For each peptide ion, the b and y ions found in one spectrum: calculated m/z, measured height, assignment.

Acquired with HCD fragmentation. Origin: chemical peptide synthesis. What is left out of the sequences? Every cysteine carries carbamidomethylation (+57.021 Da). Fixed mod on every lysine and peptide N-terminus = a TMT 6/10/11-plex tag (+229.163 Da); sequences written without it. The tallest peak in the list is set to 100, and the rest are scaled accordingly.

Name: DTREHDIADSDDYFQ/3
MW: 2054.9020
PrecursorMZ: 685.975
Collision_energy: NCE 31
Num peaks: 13
147.076 24 y1
294.145 13 y2
345.197 5 b1
434.727 1 b5 2+
492.241 9 b6 2+
548.783 4 b7 2+
584.301 4 b8 2+
641.815 16 b9 2+
742.844 10 b11 2+
800.358 100 b12 2+
881.890 36 b13 2+
955.424 6 b14 2+
983.474 1 b6

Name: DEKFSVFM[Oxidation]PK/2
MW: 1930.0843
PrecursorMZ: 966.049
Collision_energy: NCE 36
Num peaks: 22
345.197 13 b1
376.276 20 y1
473.328 100 y2
474.240 10 b2
533.303 5 b5 2+
582.837 8 b6 2+
620.364 6 y3
656.371 15 b7 2+
729.433 3 y8 2+
729.889 6 b8 2+
767.432 7 y4
793.954 13 y9 2+
831.498 23 b3
866.501 2 y5
953.533 4 y6
978.566 20 b4
1065.598 24 b5
1100.601 3 y7
1164.667 34 b6
1311.735 42 b7
1457.859 2 y8
1458.770 6 b8

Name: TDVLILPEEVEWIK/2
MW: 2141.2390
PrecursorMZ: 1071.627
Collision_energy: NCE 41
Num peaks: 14
331.218 9 b1
376.276 44 y1
446.245 100 b2
489.360 20 y2
545.313 65 b3
658.397 94 b4
675.439 21 y3
771.481 47 b5
804.482 7 y4
884.565 17 b6
903.550 3 y5
1032.593 2 y6
1258.688 7 y8
1371.772 2 y9

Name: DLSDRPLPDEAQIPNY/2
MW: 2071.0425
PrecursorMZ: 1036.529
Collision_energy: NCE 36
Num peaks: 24
182.081 2 y1
296.124 19 y2
345.197 11 b1
393.177 51 y3
458.281 3 b2
506.261 4 y4
545.313 2 b3
562.319 1 b8 2+
619.833 32 b9 2+
660.340 15 b4
684.354 13 b10 2+
719.872 15 b11 2+
783.902 100 b12 2+
816.441 5 b5
840.444 19 b13 2+
888.970 1 b14 2+
945.992 3 b15 2+
1026.578 3 b7
1238.658 11 b9
1367.700 4 b10
1412.717 4 y12
1438.738 5 b11
1566.796 13 b12
1679.880 5 b13

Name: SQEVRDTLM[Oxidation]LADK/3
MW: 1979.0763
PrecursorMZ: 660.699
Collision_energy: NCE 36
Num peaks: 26
317.202 11 b1
376.276 100 y1
415.240 16 b5 2+
445.261 9 b2
472.754 41 b6 2+
491.303 36 y2
523.277 6 b7 2+
562.340 59 y3
574.303 61 b3
576.313 3 y8 2+
579.819 14 b8 2+
653.337 11 b9 2+
654.363 5 y9 2+
673.372 19 b4
675.424 38 y4
703.897 22 y10 2+
709.879 3 b10 2+
745.398 3 b11 2+
802.911 22 b12 2+
822.459 9 y5
829.473 3 b5
832.448 6 y12 2+
944.500 6 b6
1036.591 3 y7
1158.632 3 b8
1604.815 5 b12

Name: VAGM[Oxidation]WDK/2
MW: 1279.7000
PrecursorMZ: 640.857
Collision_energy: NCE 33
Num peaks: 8
329.239 62 b1
376.276 100 y1
400.276 31 b2
457.297 8 b3
491.303 8 y2
677.382 15 y3
905.439 15 b6
952.476 8 y6

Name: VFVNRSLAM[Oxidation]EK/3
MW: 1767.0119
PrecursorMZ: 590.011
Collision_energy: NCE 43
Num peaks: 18
326.681 3 y3 2+
329.239 100 b1
362.199 1 y4 2+
376.276 82 y1
423.263 35 b5 2+
466.779 13 b6 2+
476.307 77 b2
505.318 51 y2
523.321 8 b7 2+
558.840 10 b8 2+
575.375 47 b3
652.354 3 y3
689.418 25 b4
720.398 2 y10 2+
723.391 4 y4
932.552 1 b6
1045.636 2 b7
1116.673 2 b8